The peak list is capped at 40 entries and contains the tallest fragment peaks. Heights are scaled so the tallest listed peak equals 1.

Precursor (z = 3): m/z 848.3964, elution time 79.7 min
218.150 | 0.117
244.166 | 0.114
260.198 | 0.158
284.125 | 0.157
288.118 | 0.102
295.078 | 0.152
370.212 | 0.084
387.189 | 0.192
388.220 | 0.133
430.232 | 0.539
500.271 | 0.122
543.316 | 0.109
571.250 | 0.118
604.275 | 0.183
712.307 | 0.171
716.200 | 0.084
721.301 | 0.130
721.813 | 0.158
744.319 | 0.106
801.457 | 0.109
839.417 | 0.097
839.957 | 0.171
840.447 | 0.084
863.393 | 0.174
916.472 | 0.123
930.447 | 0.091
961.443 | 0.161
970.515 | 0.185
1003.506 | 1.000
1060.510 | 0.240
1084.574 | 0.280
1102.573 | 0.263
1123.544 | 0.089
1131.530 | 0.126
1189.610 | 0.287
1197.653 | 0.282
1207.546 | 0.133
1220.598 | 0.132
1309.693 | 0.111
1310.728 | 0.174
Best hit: GPEPSHIDQVM(ox)M(ox)SVSDNDQALIK
Probability: 90%
Other candidates: none close
Modifications: oxidation on M11 and oxidation on M12
Formula: C105H171N29O40S2
Theoretical neutral mass: 2542.1680 Da
Error: -0.2 ppm
Cleavages seen: 10 of 22
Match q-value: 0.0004
Source protein: DNA-directed RNA polymerase III subunit RPC2 (RET1, P22276)
Taxon: Saccharomyces cerevisiae
Precursor neutral mass: 2542.167 Da
Residues the ladder does not order: G1-E3, P4-Q9, N17-L21, I22-K23
Interpreted peaks: {"y(2) +IK": 260.198, "y(7)": 801.457, "y(8) +D": 916.472, "y(9) +S": 1003.506, "y(10) +V": 1102.573, "y(11) +S": 1189.610, "b(3) +GPE": 284.125, "b(9)": 961.443, "b(10) +V": 1060.510, "b(11) +M(ox)": 1207.546, "b(11)++": 604.275, "y(10)-H2O": 1084.574, "b(13)-H2O++": 712.307, "internal M(ox)M(ox)": 295.078}

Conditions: The sample was taken from Saccharomyces cerevisiae. For digestion, trypsin was used. Precursors were fragmented using HCD; instrument: Q Exactive.